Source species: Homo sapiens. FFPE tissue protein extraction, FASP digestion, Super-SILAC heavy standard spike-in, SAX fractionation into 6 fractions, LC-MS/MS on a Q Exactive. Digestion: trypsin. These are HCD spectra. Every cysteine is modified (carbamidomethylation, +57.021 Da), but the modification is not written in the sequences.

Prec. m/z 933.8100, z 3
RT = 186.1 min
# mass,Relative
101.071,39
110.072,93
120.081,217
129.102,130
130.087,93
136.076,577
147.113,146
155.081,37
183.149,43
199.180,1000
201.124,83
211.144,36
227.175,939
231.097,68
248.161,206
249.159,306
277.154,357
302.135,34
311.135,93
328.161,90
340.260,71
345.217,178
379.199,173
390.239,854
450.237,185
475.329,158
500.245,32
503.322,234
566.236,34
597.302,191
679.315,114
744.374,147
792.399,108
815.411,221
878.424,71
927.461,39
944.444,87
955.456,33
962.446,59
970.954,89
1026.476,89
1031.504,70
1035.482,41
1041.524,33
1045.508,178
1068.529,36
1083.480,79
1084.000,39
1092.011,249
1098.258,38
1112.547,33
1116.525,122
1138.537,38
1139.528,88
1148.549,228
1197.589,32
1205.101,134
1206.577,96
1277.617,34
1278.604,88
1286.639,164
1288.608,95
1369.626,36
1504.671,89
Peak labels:
101.071 imm Q
110.072 imm H
120.081 imm F
129.102 y1-18
130.087 y1-17
136.076 imm Y
147.113 y1
199.180 a2
227.175 b2
231.097 internal-TE
248.161 y2
249.159 internal-LY-28
277.154 internal-LY
302.135 internal-TEA
379.199 y3
390.239 b3
450.237 y4
475.329 a4
503.322 b4
597.302 y5
744.374 y6
815.411 y7
927.461 precursor-18(3+)
944.444 y8
962.446 y18-17(2+)
970.954 y18(2+)
1026.476 y19-17(2+)
1045.508 y9
1083.480 y20-17(2+)
1092.011 y20(2+)
1116.525 y10
1139.528 y21-18(2+)
1148.549 y21(2+)
1205.101 y22(2+)
1277.617 y23-18(2+)
1286.639 y23(2+)
1504.671 y14
Best match: ILYLINQGEHLGTTEATEAFFAMTK via the M+1 peak
Certainty: probable, 90%
Calculated monoisotopic mass: 2797.3997 Da
Intensity explained: 83%
Bond coverage: 16 of 24
Protein match: Coatomer subunit gamma-1 (COPG1, Q9Y678)
Protein positions: 51-75
Residues the ladder does not order: N6-Q7, G8-L11, G12-E15